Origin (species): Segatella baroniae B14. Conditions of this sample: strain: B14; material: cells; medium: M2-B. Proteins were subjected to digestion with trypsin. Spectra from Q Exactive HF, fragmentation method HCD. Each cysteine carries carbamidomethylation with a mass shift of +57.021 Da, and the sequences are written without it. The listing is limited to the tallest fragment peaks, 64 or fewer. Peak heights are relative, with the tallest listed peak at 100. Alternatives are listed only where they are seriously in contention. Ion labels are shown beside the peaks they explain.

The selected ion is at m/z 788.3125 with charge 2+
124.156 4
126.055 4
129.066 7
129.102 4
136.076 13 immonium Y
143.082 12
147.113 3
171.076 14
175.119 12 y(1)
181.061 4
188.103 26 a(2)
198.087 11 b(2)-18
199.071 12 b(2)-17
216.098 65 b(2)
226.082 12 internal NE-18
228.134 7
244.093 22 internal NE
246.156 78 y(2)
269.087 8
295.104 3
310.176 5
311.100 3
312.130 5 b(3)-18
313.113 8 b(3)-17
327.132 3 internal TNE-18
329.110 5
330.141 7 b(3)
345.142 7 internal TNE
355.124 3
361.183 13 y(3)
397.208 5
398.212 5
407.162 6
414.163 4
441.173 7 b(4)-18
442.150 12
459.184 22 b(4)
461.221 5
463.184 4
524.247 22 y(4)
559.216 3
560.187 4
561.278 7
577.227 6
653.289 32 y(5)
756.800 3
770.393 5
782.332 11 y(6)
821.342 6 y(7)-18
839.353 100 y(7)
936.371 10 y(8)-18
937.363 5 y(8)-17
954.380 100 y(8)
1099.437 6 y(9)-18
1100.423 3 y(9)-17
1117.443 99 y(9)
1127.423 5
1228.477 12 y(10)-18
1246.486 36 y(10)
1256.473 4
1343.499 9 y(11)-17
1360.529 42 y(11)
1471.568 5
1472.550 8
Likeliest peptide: NTNEYDGEEYDAR - 0.99
PTMs: none; Formula: C64H90N18O29; Monoisotopic mass: 1574.6121 Da; Error: -1.1 ppm; Explained intensity: 82%; Cleavages seen: 11 of 12; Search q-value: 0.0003; Protein: alpha-L-rhamnosidase (PBR_1225, D8DV25); Location: 292-304; Order not shown by the fragments: N1-T2